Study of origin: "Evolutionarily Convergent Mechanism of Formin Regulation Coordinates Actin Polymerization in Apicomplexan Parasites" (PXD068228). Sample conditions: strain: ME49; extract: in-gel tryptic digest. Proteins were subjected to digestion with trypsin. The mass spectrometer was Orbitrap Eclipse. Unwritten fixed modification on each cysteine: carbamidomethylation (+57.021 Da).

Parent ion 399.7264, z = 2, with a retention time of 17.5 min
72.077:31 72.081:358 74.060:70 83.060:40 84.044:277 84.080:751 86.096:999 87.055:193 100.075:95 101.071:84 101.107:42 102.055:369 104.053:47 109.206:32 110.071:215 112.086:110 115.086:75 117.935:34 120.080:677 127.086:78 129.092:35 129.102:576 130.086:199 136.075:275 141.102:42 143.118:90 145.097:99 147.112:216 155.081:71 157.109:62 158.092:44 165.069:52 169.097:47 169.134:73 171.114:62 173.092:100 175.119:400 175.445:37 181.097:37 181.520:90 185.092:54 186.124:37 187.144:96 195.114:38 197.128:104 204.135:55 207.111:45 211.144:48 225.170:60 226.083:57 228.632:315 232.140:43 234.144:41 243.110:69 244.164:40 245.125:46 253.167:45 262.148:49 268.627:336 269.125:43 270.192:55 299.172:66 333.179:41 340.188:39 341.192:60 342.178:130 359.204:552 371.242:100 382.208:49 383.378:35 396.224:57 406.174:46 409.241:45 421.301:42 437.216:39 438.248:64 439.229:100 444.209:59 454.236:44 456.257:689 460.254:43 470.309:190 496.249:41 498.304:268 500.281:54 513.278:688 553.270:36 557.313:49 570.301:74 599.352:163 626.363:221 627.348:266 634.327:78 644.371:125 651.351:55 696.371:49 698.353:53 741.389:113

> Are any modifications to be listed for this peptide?
No reportable modification.

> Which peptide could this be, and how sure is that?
{"ATIGPPSR": "firm"}

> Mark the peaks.
| m/z | ion |
|---|---|
| 175.119 | y1 |
| 262.148 | y2 |
| 359.204 | y3 |
| 456.257 | y4 |
| 228.632 | y4(2+) |
| 513.278 | y5 |
| 626.363 | y6 |
| 173.092 | b2 |
| 157.109 | y1-H2O |
| 158.092 | y1-NH3 |
| 245.125 | y2-NH3 |
| 341.192 | y3-H2O |
| 342.178 | y3-NH3 |
| 438.248 | y4-H2O |
| 439.229 | y4-NH3 |
| 496.249 | y5-NH3 |
| 155.081 | b2-H2O |
| 145.097 | a2 |
| 74.060 | Imm-T |
| 86.096 | Imm-L/I |
| 112.086 | Imm-R-NH3 |

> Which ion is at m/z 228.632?
The peak at m/z 228.632 is assigned to y4(2+), which represents the last 4 residues (PPSR), charge 2+.

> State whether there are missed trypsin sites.
No site was missed.

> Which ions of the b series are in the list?
b2.